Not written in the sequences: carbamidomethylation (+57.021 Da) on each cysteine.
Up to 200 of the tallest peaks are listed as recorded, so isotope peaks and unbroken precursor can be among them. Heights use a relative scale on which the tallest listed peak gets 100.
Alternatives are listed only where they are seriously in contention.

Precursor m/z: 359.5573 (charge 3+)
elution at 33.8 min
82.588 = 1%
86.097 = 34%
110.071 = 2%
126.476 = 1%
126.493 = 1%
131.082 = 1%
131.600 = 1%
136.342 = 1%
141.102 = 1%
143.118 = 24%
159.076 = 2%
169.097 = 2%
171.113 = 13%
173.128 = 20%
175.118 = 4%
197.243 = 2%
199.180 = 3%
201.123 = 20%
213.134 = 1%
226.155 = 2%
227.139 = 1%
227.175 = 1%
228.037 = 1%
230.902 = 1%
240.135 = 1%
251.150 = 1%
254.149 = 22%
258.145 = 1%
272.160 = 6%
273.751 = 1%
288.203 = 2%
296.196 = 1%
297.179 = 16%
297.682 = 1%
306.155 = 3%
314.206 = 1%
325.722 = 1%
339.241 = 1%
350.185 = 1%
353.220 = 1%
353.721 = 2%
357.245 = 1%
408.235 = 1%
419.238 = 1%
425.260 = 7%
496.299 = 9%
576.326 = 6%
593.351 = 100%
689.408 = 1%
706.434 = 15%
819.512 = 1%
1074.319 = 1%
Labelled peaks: {"175.118": "y(1) +R", "288.203": "y(2) +I", "425.260": "y(3) +H", "213.134": "y(3)++", "496.299": "y(4) +A", "593.351": "y(5) +P", "297.179": "y(5)++", "706.434": "y(6) +L", "353.721": "y(6)++", "819.512": "y(7) +L", "171.113": "b(2) +VA", "258.145": "b(3) +S", "408.235": "y(3)-NH3", "576.326": "y(5)-NH3", "689.408": "y(6)-NH3", "240.135": "b(3)-H2O", "353.220": "b(4)-H2O", "143.118": "a(2)", "131.082": "int(AS-CO)", "141.102": "int(PA-CO)", "159.076": "int(AS)", "169.097": "int(PA)", "173.128": "int(SL-CO)", "199.180": "int(LL-CO)", "201.123": "int(SL)", "227.175": "int(LL)", "251.150": "int(HI)", "254.149": "int(ASL-H2O)", "272.160": "int(ASL)", "296.196": "int(SLL-H2O)", "306.155": "int(PAH)", "314.206": "int(SLL)", "419.238": "int(LPAH)", "86.097": "imm. L/I", "110.071": "imm. H", "297.682": "y(5)++ 13C"}
Proposed sequence: VASLLPAHIR
Probability correct: 0.99
Modifications: none; Calculated monoisotopic mass: 1075.6502 Da; Intensity explained: 97%; Source protein: Phospho-2-dehydro-3-deoxyheptonate aldolase (SMACR_04834, A0A8S8ZV66); Species: Sordaria macrospora; Order not shown by the fragments: V1-A2

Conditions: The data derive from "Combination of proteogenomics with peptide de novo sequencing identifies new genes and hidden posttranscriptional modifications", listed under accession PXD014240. The sample originates from Sordaria macrospora. Proteolytic enzyme: trypsin.